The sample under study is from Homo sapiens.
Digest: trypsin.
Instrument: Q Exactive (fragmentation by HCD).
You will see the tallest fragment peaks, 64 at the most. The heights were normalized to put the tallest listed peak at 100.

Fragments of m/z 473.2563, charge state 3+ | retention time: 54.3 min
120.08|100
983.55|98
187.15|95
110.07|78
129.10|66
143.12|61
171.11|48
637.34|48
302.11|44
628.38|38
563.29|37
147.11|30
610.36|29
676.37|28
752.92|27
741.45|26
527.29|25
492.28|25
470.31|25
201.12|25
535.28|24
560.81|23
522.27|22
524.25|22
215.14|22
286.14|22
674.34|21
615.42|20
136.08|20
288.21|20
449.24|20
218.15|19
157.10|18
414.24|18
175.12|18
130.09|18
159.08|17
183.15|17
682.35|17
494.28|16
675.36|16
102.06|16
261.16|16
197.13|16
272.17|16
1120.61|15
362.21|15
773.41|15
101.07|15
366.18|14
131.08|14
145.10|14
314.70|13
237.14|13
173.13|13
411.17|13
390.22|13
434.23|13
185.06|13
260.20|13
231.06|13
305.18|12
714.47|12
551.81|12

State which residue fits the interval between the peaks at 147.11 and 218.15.
Observed 71.04, residue mass 71.04, matched to alanine (A).

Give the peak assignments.
147.11 -> y1 | 218.15 -> y2 | 434.23 -> y4 | 535.28 -> y5 | 682.35 -> y6 | 411.17 -> b4 | 524.25 -> b5 | 637.34 -> b6 | 129.10 -> y1-H2O | 130.09 -> y1-NH3 | 201.12 -> y2-NH3 | 159.08 -> a2 | 449.24 -> int. VFTT | 110.07 -> imm. H | 120.08 -> imm. F

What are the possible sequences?
DASHLLVFTTDAK, 0.99

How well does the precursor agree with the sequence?
By calculation the m/z is 473.2489, which means an error of +15.6 ppm.

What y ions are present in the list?
y1, y2, y4, y5 and y6.

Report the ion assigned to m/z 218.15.
m/z 218.15 corresponds to y2, i.e. the last 2 residues (AK), charge 1+.

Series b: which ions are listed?
b4, b5 and b6.